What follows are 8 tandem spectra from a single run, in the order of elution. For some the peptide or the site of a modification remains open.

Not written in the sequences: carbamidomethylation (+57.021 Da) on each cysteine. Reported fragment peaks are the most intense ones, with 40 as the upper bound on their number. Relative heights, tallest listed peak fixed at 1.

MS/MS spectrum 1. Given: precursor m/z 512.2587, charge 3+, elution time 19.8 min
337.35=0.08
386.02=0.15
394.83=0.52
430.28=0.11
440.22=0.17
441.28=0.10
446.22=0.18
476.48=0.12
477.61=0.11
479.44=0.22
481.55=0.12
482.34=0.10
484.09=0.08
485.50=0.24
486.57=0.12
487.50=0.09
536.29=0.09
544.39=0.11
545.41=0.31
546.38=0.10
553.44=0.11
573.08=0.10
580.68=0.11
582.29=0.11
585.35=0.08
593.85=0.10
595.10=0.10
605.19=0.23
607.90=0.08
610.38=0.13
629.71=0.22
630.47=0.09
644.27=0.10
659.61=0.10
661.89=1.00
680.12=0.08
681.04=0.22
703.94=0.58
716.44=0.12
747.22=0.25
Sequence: KGEDS(fo)SDDKVVVTK
Posterior probability: 45%
Also possible: KGEDSS(fo)DDKVVVTK (45%)
Matched peaks (first sequence): y6^2 (337.35), y7^2 (394.83), b4 (430.28), y4 (446.22), y5 or b10^2 (545.41), y10^2 (553.44), b11^2 (595.10), b12^2 (644.27), y13^2 (703.94), b7 (747.22)

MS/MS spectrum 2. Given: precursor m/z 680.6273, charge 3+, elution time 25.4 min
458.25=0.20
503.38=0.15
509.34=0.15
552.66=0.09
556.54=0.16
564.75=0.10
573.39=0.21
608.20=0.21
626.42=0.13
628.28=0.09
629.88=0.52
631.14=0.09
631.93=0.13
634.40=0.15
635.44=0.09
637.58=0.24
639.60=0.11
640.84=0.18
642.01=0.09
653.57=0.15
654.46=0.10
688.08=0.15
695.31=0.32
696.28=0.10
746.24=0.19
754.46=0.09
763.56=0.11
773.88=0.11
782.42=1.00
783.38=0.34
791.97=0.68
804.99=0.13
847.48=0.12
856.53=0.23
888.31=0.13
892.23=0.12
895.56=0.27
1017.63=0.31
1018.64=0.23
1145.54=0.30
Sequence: GAEAEGGDNSEQLSSSS(fo)ASTK
Posterior probability: 25%
Also possible: GAEAEGGDNSEQLSSSSAS(fo)TK (25%); GAEAEGGDNSEQLSSS(fo)SASTK (20%); GAEAEGGDNSEQLSSSSAST(fo)K (15%); anything else (15%)
Matched peaks (first sequence): b5 (458.25), y5-H2O or y10-H2O^2 (503.38), b11^2 (509.34), b12^2 (573.39), y6 (608.20), b13^2 (629.88), y7 (695.31), y7 isotope (696.28), y15^2 (763.56), y8 (782.42), y8 isotope (783.38), y16^2 (791.97), y17^2 (856.53), b10 (888.31), y18^2 (892.23), y9 (895.56), b11 (1017.63), b11 isotope (1018.64), b12 (1145.54)

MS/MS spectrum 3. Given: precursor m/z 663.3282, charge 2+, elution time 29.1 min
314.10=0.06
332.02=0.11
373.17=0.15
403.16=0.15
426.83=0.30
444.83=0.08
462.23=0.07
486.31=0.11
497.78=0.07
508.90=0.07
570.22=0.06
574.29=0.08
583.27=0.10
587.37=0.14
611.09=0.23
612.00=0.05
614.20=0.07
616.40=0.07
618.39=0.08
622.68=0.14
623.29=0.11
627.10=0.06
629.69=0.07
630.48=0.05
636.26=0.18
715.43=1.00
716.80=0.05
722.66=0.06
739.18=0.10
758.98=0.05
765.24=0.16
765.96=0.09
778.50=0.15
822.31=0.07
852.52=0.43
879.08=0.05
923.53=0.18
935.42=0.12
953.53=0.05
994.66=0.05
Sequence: (fo)-SSEAAHGATLPTR
Posterior probability: 40%
Also possible: SS(fo)EAAHGATLPTR (25%); S(fo)SEAAHGATLPTR (25%)
Matched peaks (first sequence): b3-H2O (314.10), b3 (332.02), y3 (373.17), b4 (403.16), y8^2 (426.83), y9^2 (462.23), y4 (486.31), y10^2 (497.78), a6 (583.27), y5 (587.37), y7 (715.43), b8 (739.18), b9-H2O (822.31), y8 (852.52), y9 (923.53), b10-H2O (935.42), b10 (953.53), y10 (994.66)

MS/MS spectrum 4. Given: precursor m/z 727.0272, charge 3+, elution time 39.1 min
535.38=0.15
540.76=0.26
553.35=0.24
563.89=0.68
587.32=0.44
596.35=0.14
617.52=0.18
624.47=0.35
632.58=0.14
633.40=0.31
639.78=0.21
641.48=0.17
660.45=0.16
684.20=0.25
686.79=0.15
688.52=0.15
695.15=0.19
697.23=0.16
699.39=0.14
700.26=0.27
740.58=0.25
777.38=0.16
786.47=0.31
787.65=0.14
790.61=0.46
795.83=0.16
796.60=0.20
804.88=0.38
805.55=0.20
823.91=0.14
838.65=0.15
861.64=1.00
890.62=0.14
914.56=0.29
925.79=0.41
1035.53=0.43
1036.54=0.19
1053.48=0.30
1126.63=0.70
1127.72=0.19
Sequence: EAEKLESEHPDQAQAILS(fo)R
Posterior probability: 80%
Also possible: anything else (20%)
Matched peaks: b5-H2O (553.35), y10^2 (563.89), y5 (587.32), b11-H2O^2 (624.47), y11^2 (632.58), b11^2 (633.40), b12^2 or y12^2 (697.23), b6 (700.26), y13^2 (740.58), y7 (786.47), y7 isotope (787.65), y14^2 (804.88), y15^2 (861.64), y8 (914.56), y16^2 (925.79), b9-H2O (1035.53), b9-H2O isotope (1036.54), b9 (1053.48), y10 (1126.63), y10 isotope (1127.72)

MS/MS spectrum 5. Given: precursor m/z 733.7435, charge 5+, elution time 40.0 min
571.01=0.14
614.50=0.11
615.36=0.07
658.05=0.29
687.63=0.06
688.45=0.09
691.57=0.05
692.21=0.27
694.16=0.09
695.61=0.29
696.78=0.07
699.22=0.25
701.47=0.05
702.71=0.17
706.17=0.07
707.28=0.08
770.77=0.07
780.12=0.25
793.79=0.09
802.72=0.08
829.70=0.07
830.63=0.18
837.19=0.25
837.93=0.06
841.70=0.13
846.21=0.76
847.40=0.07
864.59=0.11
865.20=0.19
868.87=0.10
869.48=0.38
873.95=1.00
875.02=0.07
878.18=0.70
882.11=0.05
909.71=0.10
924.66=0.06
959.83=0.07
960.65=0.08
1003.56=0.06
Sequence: not identified

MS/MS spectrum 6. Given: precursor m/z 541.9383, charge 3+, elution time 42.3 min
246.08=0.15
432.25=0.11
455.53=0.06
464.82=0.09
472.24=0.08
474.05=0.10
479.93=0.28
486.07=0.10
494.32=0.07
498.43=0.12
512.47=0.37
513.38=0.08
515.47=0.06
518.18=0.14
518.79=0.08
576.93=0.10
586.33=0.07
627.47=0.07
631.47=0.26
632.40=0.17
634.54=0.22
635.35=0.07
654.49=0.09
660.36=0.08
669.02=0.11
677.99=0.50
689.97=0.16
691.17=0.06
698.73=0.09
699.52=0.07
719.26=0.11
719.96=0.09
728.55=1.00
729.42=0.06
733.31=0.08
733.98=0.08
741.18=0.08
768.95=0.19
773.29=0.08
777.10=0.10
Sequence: APTSDEIHIT(fo)VGEAR
Posterior probability: 80%
Also possible: anything else (20%)
Matched peaks: y2 (246.08), y4 (432.25), b5 (472.24), y13^3 (486.07), y9^2 (512.47), y10^2 (576.93), y11^2 (634.54), y6 (660.36), y12^2 (677.99), b13^2 (689.97), y13^2 (728.55), y7 (773.29), y14^2 (777.10)

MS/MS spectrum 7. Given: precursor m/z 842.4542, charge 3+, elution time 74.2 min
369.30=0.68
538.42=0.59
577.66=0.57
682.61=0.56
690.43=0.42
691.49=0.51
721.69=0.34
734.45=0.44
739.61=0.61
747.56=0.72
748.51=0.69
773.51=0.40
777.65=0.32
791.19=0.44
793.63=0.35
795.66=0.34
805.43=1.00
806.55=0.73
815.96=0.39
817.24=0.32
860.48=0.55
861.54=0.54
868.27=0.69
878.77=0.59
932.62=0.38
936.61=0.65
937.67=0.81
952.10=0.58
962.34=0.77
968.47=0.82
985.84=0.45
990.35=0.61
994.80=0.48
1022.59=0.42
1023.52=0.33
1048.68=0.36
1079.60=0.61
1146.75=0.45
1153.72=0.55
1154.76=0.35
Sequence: (fo)-FSTGGLSISGLNPLPNPSYLLPPR
Posterior probability: 25%
Also possible: FS(fo)TGGLSISGLNPLPNPSYLLPPR (5%); anything else (70%)
Matched peaks (first sequence): y3 (369.30), y12^2 (682.61), y13^2 (739.61), y16^2 (868.27), y18^2 (968.47), b20^2 (1022.59), b11 (1048.68), y10 (1153.72), y10 isotope (1154.76)

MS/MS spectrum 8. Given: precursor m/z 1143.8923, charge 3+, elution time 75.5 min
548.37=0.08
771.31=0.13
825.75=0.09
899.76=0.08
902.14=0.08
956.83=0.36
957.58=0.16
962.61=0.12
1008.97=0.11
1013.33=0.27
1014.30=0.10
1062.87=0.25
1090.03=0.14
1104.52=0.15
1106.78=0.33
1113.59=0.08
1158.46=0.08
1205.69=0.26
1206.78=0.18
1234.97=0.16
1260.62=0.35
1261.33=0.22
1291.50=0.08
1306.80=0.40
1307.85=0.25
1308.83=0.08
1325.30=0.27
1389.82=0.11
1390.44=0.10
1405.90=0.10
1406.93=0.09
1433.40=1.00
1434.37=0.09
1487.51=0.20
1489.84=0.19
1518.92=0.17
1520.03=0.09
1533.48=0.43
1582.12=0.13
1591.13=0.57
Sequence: LHDSISEEGFHYLVFDLVTGGELFEDIVAR with a sodium ion in place of a proton (+21.982 Da) (unlocalised)
Posterior probability: 40%
Also possible: anything else (60%)
Matched peaks: b5-H2O (548.37), y16^2 (902.14), b16^2 (956.83), y8 (962.61), b17^2 (1013.33), b18^2 (1062.87), y19^2 (1090.03), y20^2 (1158.46), y11 (1205.69), y11 isotope (1206.78), b22^2 (1234.97), y22^2 (1260.62), b23^2 (1291.50), y12 (1306.80), y12 isotope (1307.85), y13 (1405.90), y13 isotope (1406.93), y14 (1518.92), y14 isotope (1520.03)

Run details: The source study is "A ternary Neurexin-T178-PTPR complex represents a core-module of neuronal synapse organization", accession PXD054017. The study covers Mus musculus and Rattus norvegicus. Proteins were cut into peptides with trypsin. Fragmentation was done with CID. Fragments were measured at unit resolution, so match them within 0.5 m/z.